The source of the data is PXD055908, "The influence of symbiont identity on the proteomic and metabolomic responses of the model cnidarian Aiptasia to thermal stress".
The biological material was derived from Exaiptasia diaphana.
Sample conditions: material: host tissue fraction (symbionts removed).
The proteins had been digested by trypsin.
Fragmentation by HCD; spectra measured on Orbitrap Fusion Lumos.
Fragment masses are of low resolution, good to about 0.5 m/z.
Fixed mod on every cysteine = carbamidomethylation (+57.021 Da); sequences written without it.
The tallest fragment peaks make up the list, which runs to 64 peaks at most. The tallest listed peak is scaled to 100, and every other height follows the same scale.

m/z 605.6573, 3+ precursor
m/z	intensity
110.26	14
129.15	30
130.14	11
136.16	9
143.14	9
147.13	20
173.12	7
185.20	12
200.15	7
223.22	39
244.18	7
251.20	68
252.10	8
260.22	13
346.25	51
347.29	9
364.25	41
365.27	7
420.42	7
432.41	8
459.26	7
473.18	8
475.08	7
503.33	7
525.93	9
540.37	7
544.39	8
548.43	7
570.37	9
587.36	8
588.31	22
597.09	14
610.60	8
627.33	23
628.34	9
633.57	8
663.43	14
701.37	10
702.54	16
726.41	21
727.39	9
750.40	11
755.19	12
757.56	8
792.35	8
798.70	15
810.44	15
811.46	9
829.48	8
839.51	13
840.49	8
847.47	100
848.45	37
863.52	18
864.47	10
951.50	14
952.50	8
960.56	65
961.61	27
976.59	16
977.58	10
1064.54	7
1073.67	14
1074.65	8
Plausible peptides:
1. LAVQHGADAIIVSNHGGR	firm
Mods: none | Chemical formula: C77H127N27O24 | Error: -2.6 ppm | Intensity explained: 25% | Cleavages seen: 7 of 17 | Order not shown by the fragments: L1-A2, V3-Q4, H5-A9, N14-R18
Explained peaks: 110.26: H immonium, 185.20: b(2), 420.42: y(8)++, 432.41: b(9)++, 503.33: y(10)-H2O++, 540.37: y(5), 544.39: y(16)+++, 588.31: b(6)-H2O, 627.33: y(6), 628.34: y(6) 13C, 702.54: y(14)++, 726.41: y(7), 727.39: y(7) 13C, 755.19: b(15)-H2O++, 757.56: y(15)-H2O++, 792.35: b(8) or b(16)++, 839.51: y(8), 840.49: y(8) 13C, 863.52: b(9), 864.47: b(9) 13C, 976.59: b(10), 977.58: b(10) 13C